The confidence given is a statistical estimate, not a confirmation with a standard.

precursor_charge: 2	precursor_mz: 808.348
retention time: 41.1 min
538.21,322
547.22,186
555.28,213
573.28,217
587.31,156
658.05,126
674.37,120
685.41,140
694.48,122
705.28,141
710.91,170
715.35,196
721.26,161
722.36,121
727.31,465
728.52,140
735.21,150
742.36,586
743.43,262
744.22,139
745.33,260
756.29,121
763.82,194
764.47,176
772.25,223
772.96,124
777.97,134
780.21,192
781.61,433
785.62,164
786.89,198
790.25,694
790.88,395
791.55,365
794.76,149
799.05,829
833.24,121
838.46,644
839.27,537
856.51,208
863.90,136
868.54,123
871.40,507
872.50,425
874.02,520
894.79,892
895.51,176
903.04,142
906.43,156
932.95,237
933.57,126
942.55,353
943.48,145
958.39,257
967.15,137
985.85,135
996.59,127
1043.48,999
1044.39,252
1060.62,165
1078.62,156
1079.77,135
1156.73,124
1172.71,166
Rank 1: GGEDTITAEGFTM(ox)DR
Conf.: 99%
Could also be: nothing close
Backbone bonds with an ion: 6 of 14
Fragment ions:
ion	m/z
y4	538.21
b6-H2O	555.28
b6	573.28
b7	674.37
y5	685.41
b8-H2O	727.31
y6	742.36
y6 M+1	743.43
b8	745.33
p-H2O^2+	799.05
y7	871.40
y8	942.55
y8 M+1	943.48
y9	1043.48
y9 M+1	1044.39

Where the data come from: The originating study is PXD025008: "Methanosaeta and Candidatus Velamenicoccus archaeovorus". The sample: run type: fraction series; organism: Methanosaeta and Candidatus Velamenicoccus archaeovorus (enrichment culture); material: cells; medium: methanogenic medium with limonene as carbon source; fraction: gel slice 02. The sample was digested using trypsin. The spectra come from LTQ Orbitrap Velos, and fragmentation was by CID. Fragment m/z values are accurate only to about 0.5.